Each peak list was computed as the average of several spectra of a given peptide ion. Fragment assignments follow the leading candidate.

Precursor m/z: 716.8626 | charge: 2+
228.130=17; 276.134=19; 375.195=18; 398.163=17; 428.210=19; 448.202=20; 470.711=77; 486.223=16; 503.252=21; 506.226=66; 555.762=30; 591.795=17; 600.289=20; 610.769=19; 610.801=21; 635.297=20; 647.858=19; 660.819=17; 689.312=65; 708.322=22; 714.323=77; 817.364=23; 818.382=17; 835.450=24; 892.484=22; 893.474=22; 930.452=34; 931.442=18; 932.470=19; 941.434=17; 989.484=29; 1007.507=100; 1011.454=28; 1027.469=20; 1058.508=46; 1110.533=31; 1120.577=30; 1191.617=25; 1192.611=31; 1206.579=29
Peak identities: {"y6": 689.312, "b9": 1058.508, "b8": 930.452, "y7": 817.364, "b4": 503.252, "int(LQGE)": 428.210, "b8 isotope": 931.442, "b3": 375.195, "b2": 228.130, "b4-NH3": 486.223}
Proposed sequence: NIFQLQGEQAER (near certain)
Explained intensity: 23% | Backbone bonds with an ion: 7 of 11

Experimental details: The sample was obtained from Zea mays. Precursor fragmentation: CID.